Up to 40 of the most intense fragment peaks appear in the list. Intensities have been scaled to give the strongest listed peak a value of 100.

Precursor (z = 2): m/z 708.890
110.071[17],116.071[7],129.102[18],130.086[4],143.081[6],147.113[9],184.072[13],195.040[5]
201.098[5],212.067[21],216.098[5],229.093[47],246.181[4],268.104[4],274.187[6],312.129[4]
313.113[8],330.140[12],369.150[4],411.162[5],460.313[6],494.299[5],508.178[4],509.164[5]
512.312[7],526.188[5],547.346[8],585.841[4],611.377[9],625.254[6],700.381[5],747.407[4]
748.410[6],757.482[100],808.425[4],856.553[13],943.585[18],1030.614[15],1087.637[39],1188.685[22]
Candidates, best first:
- NNTGSSVPLSTLVK - secure
Elemental formula: C60H105N17O22
Backbone bonds with an ion: 10 of 13
Protein's organism: Akkermansia muciniphila
Precursor neutral mass: 1415.765 Da
Ions assigned:
110.071[17] (n/a),116.071[7] (n/a),129.102[18] (y1-H2O),130.086[4] (y1-NH3),143.081[6] (n/a),147.113[9] (y1),184.072[13] (n/a),195.040[5] (n/a)
201.098[5] (a2),212.067[21] (b2-NH3),216.098[5] (int NT),229.093[47] (b2),246.181[4] (y2),268.104[4] (n/a),274.187[6] (n/a),312.129[4] (b3-H2O)
313.113[8] (b3-NH3),330.140[12] (b3),369.150[4] (b4-H2O),411.162[5] (n/a),460.313[6] (y4),494.299[5] (n/a),508.178[4] (n/a),509.164[5] (n/a)
512.312[7] (n/a),526.188[5] (n/a),547.346[8] (y5),585.841[4] (y12-H2O++),611.377[9] (int PLSTLV),625.254[6] (n/a),700.381[5] (precursor-NH3++),747.407[4] (n/a)
748.410[6] (n/a),757.482[100] (y7),808.425[4] (n/a),856.553[13] (y8),943.585[18] (y9),1030.614[15] (y10),1087.637[39] (y11),1188.685[22] (y12)

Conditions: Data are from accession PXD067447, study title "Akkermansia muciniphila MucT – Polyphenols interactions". Material from Akkermansia muciniphila ATCC BAA-835 was analysed. Recorded for this sample: strain: MucT (ATCC BAA-835); material: cells; medium: basal medium; treatment: vehicle control; time: 12 h. For digestion, trypsin was used. Instrument = Orbitrap Exploris 480; fragmentation = HCD.